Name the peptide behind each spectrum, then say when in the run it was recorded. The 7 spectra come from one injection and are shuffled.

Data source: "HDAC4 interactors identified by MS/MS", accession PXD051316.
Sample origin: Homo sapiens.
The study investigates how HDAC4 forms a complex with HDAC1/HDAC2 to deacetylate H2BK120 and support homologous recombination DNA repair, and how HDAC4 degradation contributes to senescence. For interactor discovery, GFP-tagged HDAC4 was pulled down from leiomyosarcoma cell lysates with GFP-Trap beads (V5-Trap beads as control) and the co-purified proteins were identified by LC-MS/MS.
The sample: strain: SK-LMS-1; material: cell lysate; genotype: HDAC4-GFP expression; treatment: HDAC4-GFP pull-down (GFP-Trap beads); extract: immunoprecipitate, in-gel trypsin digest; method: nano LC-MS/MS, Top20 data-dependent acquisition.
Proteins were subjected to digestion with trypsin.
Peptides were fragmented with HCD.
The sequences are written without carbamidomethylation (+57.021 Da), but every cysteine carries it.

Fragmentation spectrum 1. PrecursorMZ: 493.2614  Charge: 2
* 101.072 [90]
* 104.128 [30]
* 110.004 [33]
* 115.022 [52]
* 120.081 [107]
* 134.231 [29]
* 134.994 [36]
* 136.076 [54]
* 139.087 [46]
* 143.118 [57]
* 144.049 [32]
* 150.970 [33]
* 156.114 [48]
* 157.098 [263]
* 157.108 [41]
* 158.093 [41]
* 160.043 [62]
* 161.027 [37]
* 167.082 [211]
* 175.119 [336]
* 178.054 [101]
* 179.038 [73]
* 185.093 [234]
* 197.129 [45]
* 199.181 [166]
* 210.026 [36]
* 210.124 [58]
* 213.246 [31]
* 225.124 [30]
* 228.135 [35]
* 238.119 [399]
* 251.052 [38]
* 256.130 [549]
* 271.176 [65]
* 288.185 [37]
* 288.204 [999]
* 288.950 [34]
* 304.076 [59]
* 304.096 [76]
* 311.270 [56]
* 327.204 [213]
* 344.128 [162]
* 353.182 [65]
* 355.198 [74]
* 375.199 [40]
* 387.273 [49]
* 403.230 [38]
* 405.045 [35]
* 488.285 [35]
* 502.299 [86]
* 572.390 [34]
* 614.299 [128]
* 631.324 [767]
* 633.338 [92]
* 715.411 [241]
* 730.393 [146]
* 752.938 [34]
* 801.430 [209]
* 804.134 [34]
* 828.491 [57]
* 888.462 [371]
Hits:
- PSAVPMDLR (prob. 0.99)
Peak labels: 175.12 y1; 288.20 y2; 403.23 y3; 631.32 y5; 730.39 y6; 801.43 y7; 888.46 y8; 185.09 b2; 256.13 b3; 355.20 b4; 157.11 y1-H2O; 158.09 y1-NH3; 271.18 y2-NH3; 614.30 y5-NH3; 167.08 b2-H2O; 238.12 b3-H2O; 157.10 a2; 228.14 a3; 327.20 a4; 197.13 int VP; 344.13 int PMD
Recorded at 62.0 min

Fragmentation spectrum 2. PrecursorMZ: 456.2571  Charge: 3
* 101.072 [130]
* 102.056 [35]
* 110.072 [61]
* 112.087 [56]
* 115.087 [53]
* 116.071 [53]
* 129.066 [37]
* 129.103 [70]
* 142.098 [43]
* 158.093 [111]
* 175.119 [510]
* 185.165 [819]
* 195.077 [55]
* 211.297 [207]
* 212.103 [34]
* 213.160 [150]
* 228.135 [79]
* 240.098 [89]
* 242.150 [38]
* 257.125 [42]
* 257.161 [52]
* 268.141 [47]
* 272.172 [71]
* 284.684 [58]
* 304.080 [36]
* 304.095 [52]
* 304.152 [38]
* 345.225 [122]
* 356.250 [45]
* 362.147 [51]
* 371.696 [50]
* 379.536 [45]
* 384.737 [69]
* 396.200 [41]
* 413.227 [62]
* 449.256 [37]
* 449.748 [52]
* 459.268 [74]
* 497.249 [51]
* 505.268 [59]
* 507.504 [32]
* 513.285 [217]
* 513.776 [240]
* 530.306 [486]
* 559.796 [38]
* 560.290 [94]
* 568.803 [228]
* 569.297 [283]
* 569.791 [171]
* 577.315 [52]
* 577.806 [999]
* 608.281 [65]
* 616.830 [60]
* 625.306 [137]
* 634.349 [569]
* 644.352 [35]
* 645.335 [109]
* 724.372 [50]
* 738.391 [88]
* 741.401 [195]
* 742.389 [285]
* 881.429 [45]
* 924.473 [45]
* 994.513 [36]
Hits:
- VLQQRPN(+0.98)ANAVR (prob. 0.85)
- VLQQ(+0.98)RPNANAVR (prob. 0.10)
These differ only in where the modification sits.
Peak labels for the first candidate: 175.12 y1; 345.23 y3; 459.27 y4; 530.31 y5; 645.34 y6; 742.39 y7; 371.70 y7(2+); 449.75 y8(2+); 513.78 y9(2+); 577.81 y10(2+); 634.35 y11(2+); 213.16 b2; 158.09 y1-NH3; 257.16 y2-NH3; 513.29 y5-NH3; 505.27 y9-NH3(2+); 569.30 y10-NH3(2+); 185.17 a2; 242.15 int LQ; 257.13 int QQ; 413.23 int QQR; 497.25 int QRPN(+0.98); 101.07 Q immonium; 112.09 R-NH3 immonium
Recorded at 18.7 min

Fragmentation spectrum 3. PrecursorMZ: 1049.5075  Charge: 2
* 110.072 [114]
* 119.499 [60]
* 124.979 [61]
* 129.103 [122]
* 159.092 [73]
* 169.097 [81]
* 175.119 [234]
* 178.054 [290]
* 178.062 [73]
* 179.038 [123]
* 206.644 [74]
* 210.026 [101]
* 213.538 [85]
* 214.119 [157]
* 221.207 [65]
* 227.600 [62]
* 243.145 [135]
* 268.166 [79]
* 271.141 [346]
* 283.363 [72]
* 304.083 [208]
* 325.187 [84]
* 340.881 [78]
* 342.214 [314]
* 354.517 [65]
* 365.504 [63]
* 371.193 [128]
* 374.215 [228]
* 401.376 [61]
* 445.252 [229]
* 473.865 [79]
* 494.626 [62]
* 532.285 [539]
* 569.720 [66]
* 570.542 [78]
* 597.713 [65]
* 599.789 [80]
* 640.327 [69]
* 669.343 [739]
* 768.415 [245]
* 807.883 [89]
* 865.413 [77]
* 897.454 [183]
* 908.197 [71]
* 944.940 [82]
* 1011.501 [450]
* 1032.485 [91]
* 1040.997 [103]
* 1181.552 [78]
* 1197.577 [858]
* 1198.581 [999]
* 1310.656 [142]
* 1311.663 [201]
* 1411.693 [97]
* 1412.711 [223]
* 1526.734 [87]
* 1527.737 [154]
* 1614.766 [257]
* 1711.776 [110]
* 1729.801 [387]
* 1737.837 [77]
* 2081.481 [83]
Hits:
- GGVGVDSDTIWNEVHSAGAAR (prob. 0.99)
Peak labels: 175.12 y1; 374.22 y4; 445.25 y5; 532.29 y6; 669.34 y7; 768.42 y8; 897.45 y9; 1011.50 y10; 1197.58 y11; 1310.66 y12; 1526.73 y14; 214.12 b3; 271.14 b4; 1711.78 y16-NH3; 243.15 a4; 1041.00 parent-NH3(2+); 371.19 int VGVD; 110.07 H immonium; 159.09 W immonium; 1198.58 y11 isotope; 1311.66 y12 isotope; 1527.74 y14 isotope
Recorded at 49.8 min

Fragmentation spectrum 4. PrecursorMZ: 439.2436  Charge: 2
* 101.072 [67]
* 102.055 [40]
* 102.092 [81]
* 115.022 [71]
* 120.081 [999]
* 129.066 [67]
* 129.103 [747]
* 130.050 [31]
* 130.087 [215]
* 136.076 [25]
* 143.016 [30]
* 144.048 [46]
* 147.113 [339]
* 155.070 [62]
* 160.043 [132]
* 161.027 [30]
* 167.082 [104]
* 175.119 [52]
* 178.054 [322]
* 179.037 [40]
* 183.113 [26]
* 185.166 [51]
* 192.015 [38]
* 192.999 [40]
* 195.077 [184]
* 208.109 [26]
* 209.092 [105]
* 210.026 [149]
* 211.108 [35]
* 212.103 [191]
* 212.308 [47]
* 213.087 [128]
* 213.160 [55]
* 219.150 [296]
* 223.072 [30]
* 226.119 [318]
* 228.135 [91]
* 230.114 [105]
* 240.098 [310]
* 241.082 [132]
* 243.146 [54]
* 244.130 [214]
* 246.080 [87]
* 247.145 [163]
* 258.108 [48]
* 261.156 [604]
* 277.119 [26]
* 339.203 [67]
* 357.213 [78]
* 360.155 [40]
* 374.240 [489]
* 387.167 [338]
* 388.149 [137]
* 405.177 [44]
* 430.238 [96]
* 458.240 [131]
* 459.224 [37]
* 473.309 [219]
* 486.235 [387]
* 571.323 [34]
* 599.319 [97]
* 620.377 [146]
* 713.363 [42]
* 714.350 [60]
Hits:
- QEFVLNK (prob. 0.99)
Peak labels: 147.11 y1; 261.16 y2; 374.24 y3; 473.31 y4; 620.38 y5; 258.11 b2; 405.18 b3; 129.10 y1-H2O; 130.09 y1-NH3; 243.15 y2-H2O; 244.13 y2-NH3; 357.21 y3-NH3; 240.10 b2-H2O; 241.08 b2-NH3; 387.17 b3-H2O; 388.15 b3-NH3; 486.24 b4-H2O; 599.32 b5-H2O; 713.36 b6-H2O; 714.35 b6-NH3; 101.07 a1; 230.11 a2; 430.24 parent-H2O(2+); 185.17 int VL-CO; 213.16 int VL; 219.15 int FV-CO; 228.14 int LN; 247.15 int FV; 277.12 int EF; 102.06 E immonium; 120.08 F immonium
Recorded at 35.1 min

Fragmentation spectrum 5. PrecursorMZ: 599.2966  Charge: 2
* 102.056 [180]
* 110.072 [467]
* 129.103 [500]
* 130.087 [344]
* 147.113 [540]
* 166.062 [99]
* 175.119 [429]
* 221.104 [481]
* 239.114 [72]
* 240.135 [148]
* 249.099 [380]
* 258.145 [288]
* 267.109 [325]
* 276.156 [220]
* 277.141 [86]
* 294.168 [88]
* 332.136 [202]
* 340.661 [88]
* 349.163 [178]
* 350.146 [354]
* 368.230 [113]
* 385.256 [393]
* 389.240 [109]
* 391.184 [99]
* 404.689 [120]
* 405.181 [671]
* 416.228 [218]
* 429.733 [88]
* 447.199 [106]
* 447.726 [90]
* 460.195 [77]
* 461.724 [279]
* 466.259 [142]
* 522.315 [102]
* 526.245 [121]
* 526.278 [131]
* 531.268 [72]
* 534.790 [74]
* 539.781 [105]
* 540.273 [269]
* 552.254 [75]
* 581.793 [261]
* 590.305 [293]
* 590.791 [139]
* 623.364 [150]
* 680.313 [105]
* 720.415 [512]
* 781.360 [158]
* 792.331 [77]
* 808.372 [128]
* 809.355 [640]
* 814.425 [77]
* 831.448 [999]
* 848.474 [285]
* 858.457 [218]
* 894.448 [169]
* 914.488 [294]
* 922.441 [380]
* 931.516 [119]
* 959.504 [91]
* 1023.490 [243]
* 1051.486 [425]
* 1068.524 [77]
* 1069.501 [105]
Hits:
- HRQ(+0.98)EQELEK (prob. 0.95)
Peak labels: 147.11 y1; 276.16 y2; 389.24 y3; 294.17 b2; 552.25 b4; 680.31 b5; 340.66 b5(2+); 809.36 b6; 405.18 b6(2+); 922.44 b7; 461.72 b7(2+); 1051.49 b8; 526.25 b8(2+); 129.10 y1-H2O; 130.09 y1-NH3; 258.15 y2-H2O; 277.14 b2-NH3; 792.33 b6-NH3; 781.36 a6; 894.45 a7; 1023.49 a8; 590.79 parent-NH3(2+); 102.06 E immonium; 110.07 H immonium
Recorded at 15.9 min

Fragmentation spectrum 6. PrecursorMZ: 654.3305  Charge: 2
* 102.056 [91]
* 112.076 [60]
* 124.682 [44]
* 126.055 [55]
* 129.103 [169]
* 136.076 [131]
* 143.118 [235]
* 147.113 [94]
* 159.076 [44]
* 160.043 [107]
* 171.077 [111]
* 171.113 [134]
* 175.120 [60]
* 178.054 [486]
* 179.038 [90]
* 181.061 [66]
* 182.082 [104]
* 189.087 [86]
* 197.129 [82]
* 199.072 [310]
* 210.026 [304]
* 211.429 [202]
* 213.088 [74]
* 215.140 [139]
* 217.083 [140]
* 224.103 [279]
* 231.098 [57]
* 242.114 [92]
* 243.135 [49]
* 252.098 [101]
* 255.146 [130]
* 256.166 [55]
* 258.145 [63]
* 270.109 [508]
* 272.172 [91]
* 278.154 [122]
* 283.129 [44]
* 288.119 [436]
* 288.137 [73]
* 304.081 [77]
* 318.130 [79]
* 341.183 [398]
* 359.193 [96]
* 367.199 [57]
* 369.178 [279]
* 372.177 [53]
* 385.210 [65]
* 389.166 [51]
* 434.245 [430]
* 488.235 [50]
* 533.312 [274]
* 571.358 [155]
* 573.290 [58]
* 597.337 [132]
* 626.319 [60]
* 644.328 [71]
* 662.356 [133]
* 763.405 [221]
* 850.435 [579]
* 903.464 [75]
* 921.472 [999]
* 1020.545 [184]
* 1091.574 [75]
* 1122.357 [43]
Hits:
- ESAVASTEVK(+27.99)MK (prob. 0.90)
Peak labels: 147.11 y1; 278.15 y2; 434.25 y3; 533.31 y4; 662.36 y5; 763.41 y6; 850.44 y7; 921.47 y8; 1020.55 y9; 1091.57 y10; 217.08 b2; 288.12 b3; 129.10 y1-H2O; 903.46 y8-H2O; 199.07 b2-H2O; 270.11 b3-H2O; 369.18 b4-H2O; 102.06 a1; 189.09 a2; 143.12 int AV-CO; 159.08 int SA; 171.11 int AV; 213.09 int TE-H2O; 231.10 int TE; 256.17 int VK(+27.99); 258.15 int SAV; 288.14 int K(+27.99)M; 318.13 int STE; 359.19 int VAST; 367.20 int EVK(+27.99)-H2O; 385.21 int EVK(+27.99); 389.17 int ASTE
Recorded at 26.5 min

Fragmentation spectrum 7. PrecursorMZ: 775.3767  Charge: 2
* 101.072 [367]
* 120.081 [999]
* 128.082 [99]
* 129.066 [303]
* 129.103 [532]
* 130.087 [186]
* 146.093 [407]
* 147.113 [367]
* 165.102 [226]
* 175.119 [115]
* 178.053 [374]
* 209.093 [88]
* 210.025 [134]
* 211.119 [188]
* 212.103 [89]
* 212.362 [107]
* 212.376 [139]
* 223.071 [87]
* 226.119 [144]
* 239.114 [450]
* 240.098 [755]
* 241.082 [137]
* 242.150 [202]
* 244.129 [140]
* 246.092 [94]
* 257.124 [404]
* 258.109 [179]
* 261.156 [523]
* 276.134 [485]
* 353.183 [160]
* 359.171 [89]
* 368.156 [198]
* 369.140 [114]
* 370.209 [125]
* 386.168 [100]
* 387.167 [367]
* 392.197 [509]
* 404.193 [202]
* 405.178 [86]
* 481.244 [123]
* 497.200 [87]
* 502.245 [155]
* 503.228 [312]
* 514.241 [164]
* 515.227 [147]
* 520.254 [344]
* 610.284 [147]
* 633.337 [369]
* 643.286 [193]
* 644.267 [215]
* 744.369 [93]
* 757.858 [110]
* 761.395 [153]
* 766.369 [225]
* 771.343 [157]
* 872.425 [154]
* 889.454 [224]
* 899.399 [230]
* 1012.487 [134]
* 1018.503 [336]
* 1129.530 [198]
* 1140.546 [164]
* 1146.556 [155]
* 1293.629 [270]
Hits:
- QQFQQ(+0.98)QQLQMNK (prob. 0.99)
Peak labels: 147.11 y1; 261.16 y2; 392.20 y3; 520.25 y4; 633.34 y5; 761.40 y6; 889.45 y7; 1018.50 y8; 1146.56 y9; 1293.63 y10; 257.12 b2; 404.19 b3; 129.10 y1-H2O; 130.09 y1-NH3; 244.13 y2-NH3; 502.25 y4-H2O; 503.23 y4-NH3; 744.37 y6-NH3; 872.43 y7-NH3; 1129.53 y9-NH3; 239.11 b2-H2O; 240.10 b2-NH3; 387.17 b3-NH3; 514.24 b4-H2O; 515.23 b4-NH3; 643.29 b5-H2O; 644.27 b5-NH3; 771.34 b6-H2O; 899.40 b7-H2O; 1012.49 b8-H2O; 1140.55 b9-H2O; 101.07 a1; 766.37 parent-H2O(2+); 242.15 int QL; 246.09 int MN; 258.11 int QQ(+0.98); 276.13 int QF; 370.21 int QQL; 386.17 int QQ(+0.98)Q; 405.18 int FQQ(+0.98); 120.08 F immonium
Recorded at 27.4 min